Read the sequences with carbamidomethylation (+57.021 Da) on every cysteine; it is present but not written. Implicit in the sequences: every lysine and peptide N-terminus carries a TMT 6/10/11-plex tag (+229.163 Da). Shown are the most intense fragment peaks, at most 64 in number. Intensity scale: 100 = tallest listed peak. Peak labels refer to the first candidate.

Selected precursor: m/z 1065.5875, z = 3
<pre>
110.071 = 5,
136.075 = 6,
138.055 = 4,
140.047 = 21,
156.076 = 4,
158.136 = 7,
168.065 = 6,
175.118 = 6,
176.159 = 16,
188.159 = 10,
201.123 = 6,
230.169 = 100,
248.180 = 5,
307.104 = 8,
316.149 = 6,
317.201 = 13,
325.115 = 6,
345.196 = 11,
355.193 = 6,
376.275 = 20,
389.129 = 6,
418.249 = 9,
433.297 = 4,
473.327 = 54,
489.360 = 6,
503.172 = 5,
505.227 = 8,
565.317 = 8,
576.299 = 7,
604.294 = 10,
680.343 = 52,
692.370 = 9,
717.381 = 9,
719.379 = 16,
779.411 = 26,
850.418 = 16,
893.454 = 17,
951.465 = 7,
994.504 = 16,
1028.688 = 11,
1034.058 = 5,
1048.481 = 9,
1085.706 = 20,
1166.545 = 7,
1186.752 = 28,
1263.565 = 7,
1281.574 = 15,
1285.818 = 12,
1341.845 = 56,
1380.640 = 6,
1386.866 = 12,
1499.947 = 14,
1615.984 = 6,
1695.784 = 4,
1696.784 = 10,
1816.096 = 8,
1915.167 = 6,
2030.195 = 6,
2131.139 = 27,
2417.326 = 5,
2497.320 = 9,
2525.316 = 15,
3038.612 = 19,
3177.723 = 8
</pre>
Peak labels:
y(1) 376.275
y(2) 473.327
y(5) 1028.688
y(6) 1085.706
y(7) 1186.752
y(8) 1285.818
y(9) 1386.866
y(10) 1499.947
b(1) 317.201
b(2) 418.249
b(3) 565.317
b(4) 680.343
b(5) 779.411
b(6) 893.454
b(7) 994.504
b(9) 1166.545
b(10) 1281.574
b(11) 1380.640
b(14) 1695.784
b(10)-H2O 1263.565
internal SL 201.123
internal SLD 316.149
internal TGDD 389.129
tag ion 230.169
Proposed peptide: STFDVNTGDDVSLDLTVTGKPTPK, 0.99
Modifications: only the fixed ones | Chemical formula: C132[13C]12H235N30[15N]3O47 | Theoretical neutral mass: 3193.7327 Da | Precursor mass error: +2.5 ppm | Share of listed intensity explained: 54% | Bonds covered: 18 of 23 | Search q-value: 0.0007 | Protein match: Ig-like domain-containing protein (NEMVEDRAFT_v1g80596, A7RGM0) | Residues: 172-195 | Precursor neutral mass: 3193.741 Da

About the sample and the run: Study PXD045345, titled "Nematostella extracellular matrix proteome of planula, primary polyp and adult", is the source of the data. The sample under study is from Nematostella vectensis. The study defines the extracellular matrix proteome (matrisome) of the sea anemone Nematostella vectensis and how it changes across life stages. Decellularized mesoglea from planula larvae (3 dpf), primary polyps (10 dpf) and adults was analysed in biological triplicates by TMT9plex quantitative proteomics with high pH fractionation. Sample conditions: material: decellularized mesoglea (extracellular matrix). Protein cleavage by trypsin. The instrument in this experiment was Q Exactive.